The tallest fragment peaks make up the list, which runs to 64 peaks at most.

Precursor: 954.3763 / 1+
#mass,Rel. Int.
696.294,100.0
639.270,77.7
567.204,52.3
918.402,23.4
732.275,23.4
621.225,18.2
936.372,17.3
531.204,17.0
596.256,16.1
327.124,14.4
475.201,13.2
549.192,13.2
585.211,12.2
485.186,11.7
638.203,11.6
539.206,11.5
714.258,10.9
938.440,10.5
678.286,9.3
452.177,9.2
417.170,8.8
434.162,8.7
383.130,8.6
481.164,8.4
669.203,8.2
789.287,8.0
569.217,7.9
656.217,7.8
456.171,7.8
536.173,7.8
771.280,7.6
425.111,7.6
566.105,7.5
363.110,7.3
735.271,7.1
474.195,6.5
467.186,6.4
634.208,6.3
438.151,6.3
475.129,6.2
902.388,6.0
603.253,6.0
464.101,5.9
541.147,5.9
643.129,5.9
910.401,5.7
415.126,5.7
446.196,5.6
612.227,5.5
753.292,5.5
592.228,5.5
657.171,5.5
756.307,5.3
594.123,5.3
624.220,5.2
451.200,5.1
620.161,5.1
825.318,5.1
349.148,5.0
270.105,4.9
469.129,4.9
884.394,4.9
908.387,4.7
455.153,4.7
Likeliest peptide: EEGPGDFGF, probability 99%
Bond coverage: 7 of 8; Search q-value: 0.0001; Taxon: Homo sapiens; Precursor neutral mass: 953.369 Da
Identified fragments: 696.294 [y7], 639.270 [y6], 567.204 [b6-H2O], 732.275 [b7], 936.372 [precursor-H2O], 327.124 [int(GPGD)], 585.211 [b6], 485.186 [y4], 714.258 [b7-H2O], 678.286 [y7-H2O], 452.177 [b5-H2O], 417.170 [int(PGDF)], 789.287 [b8], 771.280 [b8-H2O], 474.195 [int(PGDFG)], 467.186 [y4-H2O], 825.318 [y8], 270.105 [int(PGD)]

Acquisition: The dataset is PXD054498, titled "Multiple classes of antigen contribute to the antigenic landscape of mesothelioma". The specimen is from Homo sapiens. Conditions of this sample: material: pleural effusion cells; clinical group: epithelioid malignant pleural mesothelioma; extract: HLA class I peptides (W6/32 immunoprecipitation). Data were acquired on peptides that had not been treated with a protease. What were the spectra measured on? Bruker Daltonics timsTOF series.